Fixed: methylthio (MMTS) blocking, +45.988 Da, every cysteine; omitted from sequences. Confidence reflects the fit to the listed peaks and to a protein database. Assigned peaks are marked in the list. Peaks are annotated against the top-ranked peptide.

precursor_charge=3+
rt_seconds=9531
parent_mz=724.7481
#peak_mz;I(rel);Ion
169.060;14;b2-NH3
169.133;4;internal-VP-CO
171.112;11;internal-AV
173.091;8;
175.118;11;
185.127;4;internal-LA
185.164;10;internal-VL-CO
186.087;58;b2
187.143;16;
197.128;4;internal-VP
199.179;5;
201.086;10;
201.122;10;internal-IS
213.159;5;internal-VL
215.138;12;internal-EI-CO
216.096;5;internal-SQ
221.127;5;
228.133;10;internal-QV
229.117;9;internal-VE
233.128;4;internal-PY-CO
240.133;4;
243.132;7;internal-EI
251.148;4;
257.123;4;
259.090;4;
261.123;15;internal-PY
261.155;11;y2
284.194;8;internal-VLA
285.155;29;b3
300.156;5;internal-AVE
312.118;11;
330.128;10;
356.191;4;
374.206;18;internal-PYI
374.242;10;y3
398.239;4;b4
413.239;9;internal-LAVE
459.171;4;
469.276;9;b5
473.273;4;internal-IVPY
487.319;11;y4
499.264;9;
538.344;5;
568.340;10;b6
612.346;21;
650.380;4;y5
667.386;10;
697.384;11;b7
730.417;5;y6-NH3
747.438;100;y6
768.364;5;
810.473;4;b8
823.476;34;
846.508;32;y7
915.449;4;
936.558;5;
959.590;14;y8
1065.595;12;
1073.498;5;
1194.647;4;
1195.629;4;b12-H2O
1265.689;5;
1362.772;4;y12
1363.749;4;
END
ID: GQVLAVEISTSQIVPYILNK, firm
PTMs: none | Theoretical neutral mass: 2171.2202 Da | Intensity explained: 69% | Protein match: Clathrin heavy chain (CHC1, P22137) | Protein positions: 328-347 | Protein's organism: Saccharomyces cerevisiae | Observed mass: 2171.222 Da

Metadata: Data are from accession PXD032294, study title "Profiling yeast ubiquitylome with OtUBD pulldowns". Material from Saccharomyces cerevisiae was analysed. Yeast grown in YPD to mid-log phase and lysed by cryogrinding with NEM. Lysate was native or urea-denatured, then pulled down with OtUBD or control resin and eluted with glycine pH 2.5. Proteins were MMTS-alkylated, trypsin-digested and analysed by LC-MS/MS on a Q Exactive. Experimental condition: material: whole cell lysate, affinity pulldown eluate; medium: YPD; time: mid-exponential phase. The digestion used trypsin. Tandem mass spectra were obtained on Q Exactive.